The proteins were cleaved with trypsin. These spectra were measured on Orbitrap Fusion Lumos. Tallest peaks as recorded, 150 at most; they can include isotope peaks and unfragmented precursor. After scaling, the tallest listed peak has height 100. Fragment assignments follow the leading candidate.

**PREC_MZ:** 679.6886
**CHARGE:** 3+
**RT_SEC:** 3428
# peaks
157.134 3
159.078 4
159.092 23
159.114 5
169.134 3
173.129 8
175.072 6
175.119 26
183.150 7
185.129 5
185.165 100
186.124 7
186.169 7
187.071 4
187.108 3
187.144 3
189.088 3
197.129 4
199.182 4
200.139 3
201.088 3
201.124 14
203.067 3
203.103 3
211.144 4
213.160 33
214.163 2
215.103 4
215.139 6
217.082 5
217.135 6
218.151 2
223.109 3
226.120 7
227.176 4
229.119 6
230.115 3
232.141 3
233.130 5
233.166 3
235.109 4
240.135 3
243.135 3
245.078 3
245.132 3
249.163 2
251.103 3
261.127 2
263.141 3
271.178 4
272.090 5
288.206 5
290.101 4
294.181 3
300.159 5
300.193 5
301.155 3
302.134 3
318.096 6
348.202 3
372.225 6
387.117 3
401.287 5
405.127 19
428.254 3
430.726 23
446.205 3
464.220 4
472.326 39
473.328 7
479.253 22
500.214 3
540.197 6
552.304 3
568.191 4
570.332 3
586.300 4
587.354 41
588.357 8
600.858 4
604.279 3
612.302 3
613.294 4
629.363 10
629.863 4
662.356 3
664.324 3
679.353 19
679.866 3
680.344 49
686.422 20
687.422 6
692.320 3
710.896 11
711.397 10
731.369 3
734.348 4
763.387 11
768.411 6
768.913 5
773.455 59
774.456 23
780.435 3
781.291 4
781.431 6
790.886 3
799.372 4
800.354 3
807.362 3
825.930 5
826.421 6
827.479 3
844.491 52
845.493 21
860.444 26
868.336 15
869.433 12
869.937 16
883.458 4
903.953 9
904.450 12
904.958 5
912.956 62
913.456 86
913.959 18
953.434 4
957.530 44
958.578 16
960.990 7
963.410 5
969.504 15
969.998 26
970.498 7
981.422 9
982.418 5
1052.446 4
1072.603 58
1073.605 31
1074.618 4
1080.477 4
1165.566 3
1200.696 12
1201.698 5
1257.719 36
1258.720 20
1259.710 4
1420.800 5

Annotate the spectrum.
y1 at 175.119; y2 at 288.206; y3 at 401.287; y4 at 472.326; y5 at 587.354; y5++ at 294.181; y6 at 686.422; y7 at 773.455; y8 at 844.491; y10 at 1072.603; y11 at 1200.696; y11++ at 600.858; y12 at 1257.719; y12++ at 629.363; y13++ at 710.896; y14++ at 768.411; y15++ at 825.930; y16++ at 869.433; y17++ at 912.956; y18++ at 969.504; b2 at 213.160; b3 at 300.193; y2-NH3 at 271.178; y5-NH3 at 570.332; y17-H2O++ at 903.953; y17-NH3++ at 904.450; y18-NH3++ at 960.990; a2 at 185.165; internal LA-CO at 157.134; internal AS at 159.078; internal SV-CO at 159.114; internal LS-CO at 173.129; internal SS at 175.072; internal LA at 185.129; internal GK at 186.124; internal N[+0.9840]A at 187.071; internal SV at 187.108; internal LL-CO at 199.182; internal LS at 201.124; internal SD at 203.067; internal VN[+0.9840] at 215.103; internal LL at 227.176; internal DL at 229.119; internal SSD-H2O at 272.090; internal SSD at 290.101; internal SVN[+0.9840] at 302.134; internal SDD at 318.096; internal SSDD at 405.127; internal KDLA at 428.254; a2 isotope at 186.169; b2 isotope at 214.163; y4 isotope at 473.328; y5 isotope at 588.357; y12++ isotope at 629.863; y6 isotope at 687.422; y13++ isotope at 711.397; y14++ isotope at 768.913; y7 isotope at 774.456; y8 isotope at 845.493; y16++ isotope at 869.937; y17-NH3++ isotope at 904.958; y17++ isotope at 913.456; y17++ 2nd isotope at 913.959; y18++ isotope at 969.998; y18++ 2nd isotope at 970.498; y10 isotope at 1073.605; y10 2nd isotope at 1074.618; y11 isotope at 1201.698; y12 isotope at 1258.720

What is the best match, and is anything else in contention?
VLSSDDYGKDLASVN[+0.9840]ALLR
Conf.: 0.99

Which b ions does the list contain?
b2 and b3.

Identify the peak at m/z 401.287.
It is y3 at m/z 401.287: the last 3 residues (LLR), charge 1+.